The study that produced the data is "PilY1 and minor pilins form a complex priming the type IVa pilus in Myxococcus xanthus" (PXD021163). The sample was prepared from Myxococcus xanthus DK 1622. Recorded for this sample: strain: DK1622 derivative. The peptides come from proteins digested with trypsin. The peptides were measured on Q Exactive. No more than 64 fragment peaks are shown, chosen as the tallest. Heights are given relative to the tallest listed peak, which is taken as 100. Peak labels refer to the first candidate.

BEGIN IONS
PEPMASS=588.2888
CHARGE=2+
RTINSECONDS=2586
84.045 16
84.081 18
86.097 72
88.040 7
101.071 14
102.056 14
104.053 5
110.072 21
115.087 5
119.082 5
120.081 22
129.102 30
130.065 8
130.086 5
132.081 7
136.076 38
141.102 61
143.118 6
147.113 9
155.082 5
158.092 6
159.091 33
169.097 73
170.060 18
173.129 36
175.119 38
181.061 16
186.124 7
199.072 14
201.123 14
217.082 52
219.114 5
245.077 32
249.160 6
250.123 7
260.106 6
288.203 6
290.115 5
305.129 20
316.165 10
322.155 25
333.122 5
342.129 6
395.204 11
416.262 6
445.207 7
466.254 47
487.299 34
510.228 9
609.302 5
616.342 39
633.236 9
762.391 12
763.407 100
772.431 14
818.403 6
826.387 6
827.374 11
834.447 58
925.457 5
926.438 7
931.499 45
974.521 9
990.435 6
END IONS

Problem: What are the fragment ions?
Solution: 175.119 (y1 +R); 288.203 (y2 +I); 416.262 (y3 +Q); 487.299 (y4 +A); 616.342 (y5 +E); 763.407 (y6 +F); 834.447 (y7 +A); 931.499 (y8 +P); 466.254 (y8(2+)); 245.077 (b2 +DE); 342.129 (b3 +P); 158.092 (y1-17); 88.040 (a1); 217.082 (a2); 141.102 (internal-PA-28); 169.097 (internal-PA); 219.114 (internal-AF); 316.165 (internal-PAF); 445.207 (internal-EPAF); 84.045 (Imm-E-18); 86.097 (Imm-L/I); 101.071 (Imm-Q); 102.056 (Imm-E); 120.081 (Imm-F)

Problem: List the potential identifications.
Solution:
#1 DEPAFEAQIR (very strong)

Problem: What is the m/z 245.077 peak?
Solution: You are looking at b2 at m/z 245.077, which corresponds to the first 2 residues (DE), charge 1+.

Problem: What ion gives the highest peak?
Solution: What appears at m/z 763.407 is y6, namely the last 6 residues (FEAQIR), charge 1+.

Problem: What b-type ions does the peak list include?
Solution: b2 and b3.

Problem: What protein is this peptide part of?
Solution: Acetylornithine deacetylase (argE, O68873), residues 283 to 292 (not unique: other genes encoding it, 1).